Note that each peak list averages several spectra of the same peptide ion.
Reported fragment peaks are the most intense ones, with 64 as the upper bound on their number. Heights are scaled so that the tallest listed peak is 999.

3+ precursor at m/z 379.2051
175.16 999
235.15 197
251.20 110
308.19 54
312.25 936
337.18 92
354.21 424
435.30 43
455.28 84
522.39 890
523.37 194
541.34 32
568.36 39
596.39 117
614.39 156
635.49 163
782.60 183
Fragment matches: y1 at 175.16, y2 at 312.25, y4 at 522.39, y5 at 635.49, y6 at 782.60, b3 at 354.21, b4^2 at 251.20, b5 at 614.39, b3-NH3 at 337.18, b5-H2O at 596.39, y4 iso1 at 523.37
Interpretation: TN[+0.9840]HFLPIHR [0.99]
Monoisotopic mass: 1134.5934 Da; Source protein: ATP synthase subunit beta, mitochondrial (ATPB, P19023); Residues: 182-190; Stretches of unproven order: T1-H3, P6-I7

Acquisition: Sampled organism(s): Zea mays. The peptide ions were fragmented by HCD. Expect fragment mass errors of up to 0.5 m/z.